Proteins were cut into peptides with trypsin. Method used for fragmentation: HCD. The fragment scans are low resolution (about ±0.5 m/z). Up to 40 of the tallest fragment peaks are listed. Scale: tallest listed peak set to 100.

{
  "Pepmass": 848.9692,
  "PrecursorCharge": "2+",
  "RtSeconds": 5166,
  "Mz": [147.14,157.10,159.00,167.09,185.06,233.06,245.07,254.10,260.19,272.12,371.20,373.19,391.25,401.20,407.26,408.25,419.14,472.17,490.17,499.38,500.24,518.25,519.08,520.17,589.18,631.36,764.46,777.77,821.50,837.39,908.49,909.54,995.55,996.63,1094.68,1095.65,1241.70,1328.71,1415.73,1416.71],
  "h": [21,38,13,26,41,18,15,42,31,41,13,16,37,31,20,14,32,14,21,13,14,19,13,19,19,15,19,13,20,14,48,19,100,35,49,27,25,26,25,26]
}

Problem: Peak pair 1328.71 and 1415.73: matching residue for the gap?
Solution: Subtraction gives 87.02, which matches the residue mass of serine (S) (87.03).

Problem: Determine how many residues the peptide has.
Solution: Its length is 16 residues.

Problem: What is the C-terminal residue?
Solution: It is lysine (K).

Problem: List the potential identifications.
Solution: IAPSSFVSSGPFLFIK
Est. probability: 0.99

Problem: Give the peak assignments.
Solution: y1 at 147.14; y2 at 260.19; y3 at 407.26; y6 at 764.46; y7 at 821.50; y8 at 908.49; y9 at 995.55; y10 at 1094.68; y11 at 1241.70; y12 at 1328.71; y13 at 1415.73; b2 at 185.06; b2-H2O at 167.09; a2 at 157.10; a3 at 254.10; y8+i at 909.54; y9+i at 996.63; y10+i at 1095.65; y13+i at 1416.71

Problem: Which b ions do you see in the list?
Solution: b2.